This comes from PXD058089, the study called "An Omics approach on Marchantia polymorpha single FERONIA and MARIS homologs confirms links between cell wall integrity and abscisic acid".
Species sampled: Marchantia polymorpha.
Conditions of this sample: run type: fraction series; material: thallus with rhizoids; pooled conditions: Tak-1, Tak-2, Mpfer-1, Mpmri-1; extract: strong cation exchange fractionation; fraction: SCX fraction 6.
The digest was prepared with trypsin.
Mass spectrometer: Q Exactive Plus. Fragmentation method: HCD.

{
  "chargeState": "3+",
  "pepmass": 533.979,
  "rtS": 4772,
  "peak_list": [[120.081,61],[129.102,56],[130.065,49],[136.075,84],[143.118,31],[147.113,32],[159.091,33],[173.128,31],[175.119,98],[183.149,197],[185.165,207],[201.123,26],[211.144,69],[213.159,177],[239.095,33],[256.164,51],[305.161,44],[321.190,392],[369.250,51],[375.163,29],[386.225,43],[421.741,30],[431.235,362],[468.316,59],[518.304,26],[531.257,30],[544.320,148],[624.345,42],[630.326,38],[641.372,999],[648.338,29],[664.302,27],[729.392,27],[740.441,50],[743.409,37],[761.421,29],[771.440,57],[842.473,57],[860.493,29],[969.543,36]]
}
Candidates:
- IVVGVYGTAVPIGAQR, probability 99%
Mods: none | Molecular formula: C73H122N20O20 | Theoretical neutral mass: 1598.9144 Da | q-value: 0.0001 | Protein's organism: Marchantia polymorpha | Order taken from the database: I1-V2, V3-G4, G7-A9, G13-Q15
Ion assignments:
- y1+, 175.12
- y4+, 431.24
- y5+, 544.32
- y6+, 641.37
- y6++, 321.19
- y7+, 740.44
- y10+, 969.54
- b2+, 213.16
- b4+, 369.25
- b5+, 468.32
- b9+, 860.49
- y6-NH3+, 624.35
- b8-H2O+, 771.44
- b9-H2O+, 842.47
- a2+, 185.17
- internal-PI-CO, 183.15
- internal-PI, 211.14
- internal-VVG, 256.16
- Imm-Y, 136.08